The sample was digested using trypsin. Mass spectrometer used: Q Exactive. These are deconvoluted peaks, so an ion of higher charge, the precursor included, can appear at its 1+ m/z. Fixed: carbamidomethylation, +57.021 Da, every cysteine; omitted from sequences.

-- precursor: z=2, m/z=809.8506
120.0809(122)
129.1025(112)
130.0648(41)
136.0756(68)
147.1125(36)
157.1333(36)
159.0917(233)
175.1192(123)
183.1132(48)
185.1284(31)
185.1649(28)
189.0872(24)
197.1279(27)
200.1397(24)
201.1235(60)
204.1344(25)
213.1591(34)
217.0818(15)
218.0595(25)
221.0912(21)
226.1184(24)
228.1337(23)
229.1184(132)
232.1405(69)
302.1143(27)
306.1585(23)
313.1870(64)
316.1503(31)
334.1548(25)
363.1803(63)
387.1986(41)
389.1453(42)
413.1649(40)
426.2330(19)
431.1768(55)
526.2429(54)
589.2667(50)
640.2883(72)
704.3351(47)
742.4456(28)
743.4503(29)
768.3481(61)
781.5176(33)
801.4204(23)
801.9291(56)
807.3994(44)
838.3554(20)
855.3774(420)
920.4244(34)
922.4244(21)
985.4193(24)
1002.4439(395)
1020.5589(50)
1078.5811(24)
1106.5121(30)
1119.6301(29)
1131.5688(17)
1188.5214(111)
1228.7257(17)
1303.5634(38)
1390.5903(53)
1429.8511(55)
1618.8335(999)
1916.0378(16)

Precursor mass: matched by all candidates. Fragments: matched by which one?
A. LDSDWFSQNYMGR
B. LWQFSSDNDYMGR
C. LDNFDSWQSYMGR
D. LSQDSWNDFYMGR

LDSDWFSQNYMGR, candidate A.

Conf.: confident
Ion assignments:
120.0809,immonium F
136.0756,immonium Y
159.0917,immonium W
175.1192,y1
201.1235,a2
229.1184,b2
232.1405,y2
302.1143,internal DW
306.1585,internal WF-CO
316.1503,b3
334.1548,internal WF
363.1803,y3
389.1453,internal SDW
413.1649,b4-H2O
431.1768,b4
526.2429,y4
640.2883,y5
768.3481,y6
838.3554,y7-NH3
855.3774,y7
985.4193,y8-NH3
1002.4439,y8
1188.5214,y9
1303.5634,y10
1390.5903,y11